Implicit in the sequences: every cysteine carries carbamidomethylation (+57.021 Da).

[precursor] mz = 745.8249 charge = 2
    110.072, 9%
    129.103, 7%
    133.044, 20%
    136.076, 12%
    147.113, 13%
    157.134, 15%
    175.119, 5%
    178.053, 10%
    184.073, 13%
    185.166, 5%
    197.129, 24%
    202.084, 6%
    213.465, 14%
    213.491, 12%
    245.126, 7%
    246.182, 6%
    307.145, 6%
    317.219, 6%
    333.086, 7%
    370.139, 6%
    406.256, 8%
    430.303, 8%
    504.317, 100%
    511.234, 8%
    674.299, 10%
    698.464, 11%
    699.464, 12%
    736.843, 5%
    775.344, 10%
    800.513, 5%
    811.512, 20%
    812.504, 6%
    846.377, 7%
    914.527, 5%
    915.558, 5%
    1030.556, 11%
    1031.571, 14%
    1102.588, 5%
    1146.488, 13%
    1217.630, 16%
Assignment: ALCGDQATYGFCK (secure)
Modifications: only the fixed ones; Molecular formula: C63H95N17O21S2; Theoretical neutral mass: 1489.6330 Da; Precursor mass error: +1.5 ppm; Backbone bonds with an ion: 7 of 12; Taxon: Danio rerio; Observed mass: 1489.635 Da
Fragment ions: y1 = 147.113, y2 = 307.145, y4 = 511.234, y5 = 674.299, y6 = 775.344, y7 = 846.377, y10 = 1146.488, y1-18 = 129.103, a2 = 157.134, imm(C(cam)) = 133.044, imm(Y) = 136.076

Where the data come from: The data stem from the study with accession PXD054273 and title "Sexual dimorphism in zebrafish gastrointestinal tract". Origin (species): Danio rerio. Conditions of this sample: material: gastrointestinal tract. Proteins were cut into peptides with trypsin. Run on Q Exactive HF, fragmented with HCD.